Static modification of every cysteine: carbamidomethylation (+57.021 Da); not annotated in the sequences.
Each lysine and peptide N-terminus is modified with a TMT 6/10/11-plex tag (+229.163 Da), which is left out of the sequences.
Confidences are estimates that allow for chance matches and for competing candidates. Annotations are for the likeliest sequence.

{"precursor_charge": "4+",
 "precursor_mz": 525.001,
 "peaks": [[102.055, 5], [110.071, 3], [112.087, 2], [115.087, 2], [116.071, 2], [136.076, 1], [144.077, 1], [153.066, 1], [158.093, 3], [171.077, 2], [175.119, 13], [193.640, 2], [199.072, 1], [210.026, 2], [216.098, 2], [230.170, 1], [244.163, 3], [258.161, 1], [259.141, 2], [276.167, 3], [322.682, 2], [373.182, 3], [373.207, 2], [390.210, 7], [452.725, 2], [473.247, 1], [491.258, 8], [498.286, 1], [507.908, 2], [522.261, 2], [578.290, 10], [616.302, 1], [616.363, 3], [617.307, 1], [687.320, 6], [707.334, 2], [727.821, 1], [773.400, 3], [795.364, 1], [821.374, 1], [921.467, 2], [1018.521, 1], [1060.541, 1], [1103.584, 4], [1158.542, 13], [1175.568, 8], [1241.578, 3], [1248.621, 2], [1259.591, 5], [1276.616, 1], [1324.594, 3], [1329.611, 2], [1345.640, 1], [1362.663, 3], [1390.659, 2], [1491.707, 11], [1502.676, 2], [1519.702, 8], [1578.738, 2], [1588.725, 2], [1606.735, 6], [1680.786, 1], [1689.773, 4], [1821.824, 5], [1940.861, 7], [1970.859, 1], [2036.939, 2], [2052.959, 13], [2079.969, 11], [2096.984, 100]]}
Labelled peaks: [(102.06, "imm E"), (112.09, "imm R-NH3"), (158.09, "y1-NH3"), (175.12, "y1"), (193.64, "b1++"), (216.10, "int. TN"), (230.17, "cleaved tag"), (258.16, "b2++"), (259.14, "y2-NH3"), (276.17, "y2"), (322.68, "b3++"), (373.18, "y3-NH3"), (390.21, "y3"), (452.73, "b5++"), (473.25, "y4-H2O"), (491.26, "y4"), (498.29, "b2-NH3"), (522.26, "b6-NH3++"), (578.29, "y5"), (616.36, "a3"), (687.32, "b9-NH3++"), (707.33, "y6"), (773.40, "b4"), (795.36, "b11-NH3++"), (821.37, "y7"), (1060.54, "b6"), (1158.54, "b7-NH3"), (1175.57, "b7"), (1248.62, "a8"), (1259.59, "b8-NH3"), (1276.62, "b8"), (1324.59, "y11"), (1362.66, "a9"), (1390.66, "b9"), (1491.71, "a10"), (1502.68, "b10-NH3"), (1519.70, "b10"), (1578.74, "a11"), (1588.73, "b11-H2O"), (1606.74, "b11"), (1689.77, "b12-H2O"), (1821.82, "b13"), (2096.98, "p")]
Proposed peptides:
1. REEEMRDTNESTNTR (0.99)
Mods: only the fixed ones
Chemical formula: C78[13C]4H138N27[15N]O34S
Monoisotopic mass: 2095.9755 Da
Backbone bonds with an ion: 14 of 14
From protein: Transmembrane emp24 domain-containing protein 10 (TMED10, P49755)
Protein positions: 171-185
Residues the ladder does not order: none

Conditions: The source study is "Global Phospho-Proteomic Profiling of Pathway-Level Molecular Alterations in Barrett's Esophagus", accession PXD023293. Sample species: Homo sapiens. Recorded for this sample: material: esophageal biopsy; multiplexed: Barrett's esophagus, paired adjacent normal and non-Barrett's control biopsies. Protein cleavage by trypsin. Acquisition was done on Q Exactive HF-X. Fragment m/z values are singly charged equivalents where a charge could be assigned, and as recorded otherwise.